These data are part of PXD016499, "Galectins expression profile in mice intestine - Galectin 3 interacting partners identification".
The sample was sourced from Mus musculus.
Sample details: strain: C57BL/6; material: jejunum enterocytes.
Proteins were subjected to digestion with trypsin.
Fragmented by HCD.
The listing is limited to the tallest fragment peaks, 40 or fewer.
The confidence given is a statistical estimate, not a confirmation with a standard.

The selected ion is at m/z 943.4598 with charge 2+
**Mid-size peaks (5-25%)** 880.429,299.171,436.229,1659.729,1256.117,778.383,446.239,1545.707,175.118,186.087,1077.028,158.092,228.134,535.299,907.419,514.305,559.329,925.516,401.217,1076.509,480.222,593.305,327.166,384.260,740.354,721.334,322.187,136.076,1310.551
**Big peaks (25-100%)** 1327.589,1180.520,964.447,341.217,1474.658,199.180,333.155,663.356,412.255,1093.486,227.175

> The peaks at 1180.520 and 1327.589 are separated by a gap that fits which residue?
It works out to 147.069, which fits phenylalanine (F) (residue mass 147.068).

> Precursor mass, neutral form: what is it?
A neutral mass of 1884.905 Da follows from (m/z − 1.00728) × 2.

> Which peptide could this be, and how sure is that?
IINAFFSEGEDQVNFR 99%

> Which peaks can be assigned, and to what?
y1 +R (175.12); y2 +F (322.19); y3 +N (436.23); y4 +V (535.30); y5 +Q (663.36); y6 +D (778.38); y7 +E (907.42); y8 +G (964.45); y9 +E (1093.49); y10 +S (1180.52); y11 +F (1327.59); y12 +F (1474.66); y13 +A (1545.71); y14 +N (1659.73); b2 +II (227.18); b3 +N (341.22); b4 +A (412.26); y1-NH3 (158.09); y11-NH3 (1310.55); a2 (199.18); a4 (384.26); NA internal (186.09); IN internal (228.13); INA internal (299.17); NAF internal (333.16); INAF internal (446.24); NAFF internal (480.22)

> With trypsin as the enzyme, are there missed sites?
Missed cleavages: none.

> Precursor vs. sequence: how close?
Calc. m/z 943.4576, error +2.3 ppm.